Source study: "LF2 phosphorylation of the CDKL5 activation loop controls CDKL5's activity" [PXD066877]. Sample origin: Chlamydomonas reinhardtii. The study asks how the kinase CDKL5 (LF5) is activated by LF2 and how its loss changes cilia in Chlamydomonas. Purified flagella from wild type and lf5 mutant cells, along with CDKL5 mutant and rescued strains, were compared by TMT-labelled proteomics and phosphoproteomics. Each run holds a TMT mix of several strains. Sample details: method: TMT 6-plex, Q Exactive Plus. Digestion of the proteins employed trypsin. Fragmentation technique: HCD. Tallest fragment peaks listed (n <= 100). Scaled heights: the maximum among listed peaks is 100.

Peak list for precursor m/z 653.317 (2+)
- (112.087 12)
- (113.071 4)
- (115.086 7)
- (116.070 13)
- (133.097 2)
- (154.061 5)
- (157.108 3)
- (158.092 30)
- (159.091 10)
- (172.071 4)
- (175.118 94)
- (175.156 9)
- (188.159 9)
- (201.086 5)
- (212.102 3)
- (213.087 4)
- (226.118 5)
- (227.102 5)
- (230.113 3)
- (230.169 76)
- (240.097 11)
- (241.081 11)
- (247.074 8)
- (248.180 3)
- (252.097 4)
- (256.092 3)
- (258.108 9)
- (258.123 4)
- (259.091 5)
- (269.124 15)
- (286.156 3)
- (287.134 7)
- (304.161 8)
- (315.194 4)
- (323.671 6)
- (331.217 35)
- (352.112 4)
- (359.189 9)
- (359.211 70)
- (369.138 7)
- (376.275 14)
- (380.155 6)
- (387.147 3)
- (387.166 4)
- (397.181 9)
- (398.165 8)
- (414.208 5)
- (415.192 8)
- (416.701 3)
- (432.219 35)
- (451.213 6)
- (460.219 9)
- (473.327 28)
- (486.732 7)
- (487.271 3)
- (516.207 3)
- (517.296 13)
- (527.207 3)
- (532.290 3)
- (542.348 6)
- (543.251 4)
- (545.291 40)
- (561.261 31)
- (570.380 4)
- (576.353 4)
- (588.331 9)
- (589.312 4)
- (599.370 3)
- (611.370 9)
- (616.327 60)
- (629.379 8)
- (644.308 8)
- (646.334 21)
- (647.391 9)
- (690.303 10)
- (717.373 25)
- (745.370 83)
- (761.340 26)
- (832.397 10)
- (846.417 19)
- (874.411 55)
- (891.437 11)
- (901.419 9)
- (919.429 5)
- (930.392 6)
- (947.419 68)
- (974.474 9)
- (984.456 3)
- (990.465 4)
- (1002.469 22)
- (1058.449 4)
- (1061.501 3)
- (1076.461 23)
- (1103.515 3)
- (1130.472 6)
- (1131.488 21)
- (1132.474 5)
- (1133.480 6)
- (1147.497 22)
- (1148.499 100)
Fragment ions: 175.118: y1 +R | 304.161: y2 +E | 432.219: y3 +Q | 561.261: y4 +E | 690.303: y5 +E | 761.340: y6 +A | 947.419: y7 +W | 359.211: b1 +(+229.16)-E | 545.291: b2 +W | 616.327: b3 +A | 745.370: b4 +E | 874.411: b5 +E | 1002.469: b6 +Q | 157.108: y1-H2O | 158.092: y1-NH3 | 287.134: y2-NH3 | 414.208: y3-H2O | 415.192: y3-NH3 | 543.251: y4-H2O | 930.392: y7-NH3 | 984.456: b6-H2O | 331.217: a1 | 517.296: a2 | 588.331: a3 | 717.373: a4 | 846.417: a5 | 974.474: a6 | 644.308: parent-H2O++ | 201.086: internal AE | 230.113: internal EQ-CO | 240.097: internal EQ-H2O | 241.081: internal EE-H2O | 258.108: internal EQ | 258.123: internal WA | 259.091: internal EE | 369.138: internal EEQ-H2O | 387.147: internal EEQ | 387.166: internal WAE | 516.207: internal WAEE | 112.087: imm. R-NH3 | 159.091: imm. W | 230.169: cleaved tag
Peptide call: (+229.16)-EWAEEQER [high, 99%]
Formula: C53[13C]4H85N14[15N]O20
Calculated monoisotopic mass: 1304.6200 Da
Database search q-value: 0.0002
Source protein: Flagellar associated protein (CHLRE_14g614850v5, A0A2K3CXH6)
Neutral mass: 1304.619 Da